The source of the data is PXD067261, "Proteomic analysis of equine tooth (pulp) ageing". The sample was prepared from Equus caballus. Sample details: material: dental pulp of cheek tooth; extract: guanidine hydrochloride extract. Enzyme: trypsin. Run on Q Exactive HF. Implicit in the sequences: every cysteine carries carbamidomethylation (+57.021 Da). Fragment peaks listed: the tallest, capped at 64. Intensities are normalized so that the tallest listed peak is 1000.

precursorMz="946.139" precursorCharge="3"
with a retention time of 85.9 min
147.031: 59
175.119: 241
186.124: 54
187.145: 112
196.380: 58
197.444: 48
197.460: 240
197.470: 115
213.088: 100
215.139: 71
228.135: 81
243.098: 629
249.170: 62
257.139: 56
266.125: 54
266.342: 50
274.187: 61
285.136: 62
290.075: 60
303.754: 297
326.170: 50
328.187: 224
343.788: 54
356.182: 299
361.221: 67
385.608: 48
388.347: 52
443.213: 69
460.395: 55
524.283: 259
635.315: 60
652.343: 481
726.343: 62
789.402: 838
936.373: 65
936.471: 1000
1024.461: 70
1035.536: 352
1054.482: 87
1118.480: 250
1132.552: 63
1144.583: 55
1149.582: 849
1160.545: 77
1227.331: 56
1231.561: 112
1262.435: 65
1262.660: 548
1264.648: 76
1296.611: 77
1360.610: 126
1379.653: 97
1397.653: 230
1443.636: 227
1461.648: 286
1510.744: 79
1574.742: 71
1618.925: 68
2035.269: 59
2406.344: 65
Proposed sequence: (+42.01)-AELSQM(+15.99)ERDIETIINVFHQYSVR
Confidence: 70%
Not ruled out: (+42.01)-AELSQM(+15.99)ERDLETIINVFHQYSVR (confidence 30%)
Leucine and isoleucine cannot be told apart here.
Observed mass: 2835.395 Da
Explained peaks for the first candidate:
y_1	175.119
internal TI-CO	187.145
internal TI	215.139
internal IN	228.135
b_2	243.098
internal FH-CO	257.139
internal HQ	266.125
y_2	274.187
internal FH	285.136
a_3	328.187
b_3	356.182
y_3	361.221
b_4	443.213
y_4	524.283
y_5-NH3	635.315
y_5	652.343
y_6	789.402
y_7	936.471
y_8	1035.536
b_9-CH4SO	1054.482
b_9	1118.480
y_9-NH3	1132.552
y_9	1149.582
b_10	1231.561
y_10	1262.660
b_11-CH4SO	1296.611
b_11	1360.610
b_12-CH4SO	1397.653
b_12-H2O	1443.636
b_12	1461.648
b_13-CH4SO	1510.744
b_13	1574.742